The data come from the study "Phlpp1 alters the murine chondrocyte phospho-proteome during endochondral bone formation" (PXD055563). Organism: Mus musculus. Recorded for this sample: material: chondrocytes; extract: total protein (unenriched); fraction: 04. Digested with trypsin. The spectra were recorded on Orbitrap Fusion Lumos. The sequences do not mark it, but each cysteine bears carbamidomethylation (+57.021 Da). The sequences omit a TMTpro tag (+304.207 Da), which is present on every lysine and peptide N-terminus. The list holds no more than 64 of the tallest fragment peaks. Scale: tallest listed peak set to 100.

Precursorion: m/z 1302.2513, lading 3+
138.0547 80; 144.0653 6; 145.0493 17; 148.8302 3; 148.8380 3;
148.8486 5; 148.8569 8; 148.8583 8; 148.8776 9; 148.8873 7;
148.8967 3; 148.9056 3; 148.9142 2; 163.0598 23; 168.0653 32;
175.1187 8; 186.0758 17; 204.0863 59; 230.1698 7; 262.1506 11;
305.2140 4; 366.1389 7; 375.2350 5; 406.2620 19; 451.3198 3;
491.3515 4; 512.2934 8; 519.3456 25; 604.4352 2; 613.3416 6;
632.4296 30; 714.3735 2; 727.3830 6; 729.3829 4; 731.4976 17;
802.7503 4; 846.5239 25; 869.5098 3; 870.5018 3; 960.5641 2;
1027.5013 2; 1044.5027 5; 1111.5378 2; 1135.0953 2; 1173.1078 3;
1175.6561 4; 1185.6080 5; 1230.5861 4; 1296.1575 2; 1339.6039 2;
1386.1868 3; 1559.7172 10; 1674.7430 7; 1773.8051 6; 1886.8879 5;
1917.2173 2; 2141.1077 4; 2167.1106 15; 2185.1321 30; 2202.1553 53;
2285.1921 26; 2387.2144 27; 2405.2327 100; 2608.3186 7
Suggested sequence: TILVDNNTWNNTHISR and an N-glycan of composition HexNAc2Hex8 (+1702.581 Da), position not fixed by the fragments
Confidence in the match: 0.90
Neutral mass: 3903.732 Da
Annotation: HexNAc fragment = 138.0547, HexNAc fragment = 144.0653, HexNAc-2H2O = 168.0653, y1 = 175.1187, HexNAc-H2O = 186.0758, HexNAc = 204.0863, y2 = 262.1506, intact tag = 305.2140, HexHexNAc = 366.1389, y3 = 375.2350, b1 = 406.2620, a2 = 491.3515, y4 = 512.2934, b2 = 519.3456, a3 = 604.4352, y5 = 613.3416, b3 = 632.4296, y6 = 727.3830, b4 = 731.4976, b5 = 846.5239, b6 = 960.5641, y8 = 1027.5013, b8 = 1175.6561, y11-NH3 = 1339.6039, Y0 = 2202.1553, Y1 = 2405.2327, Y2 = 2608.3186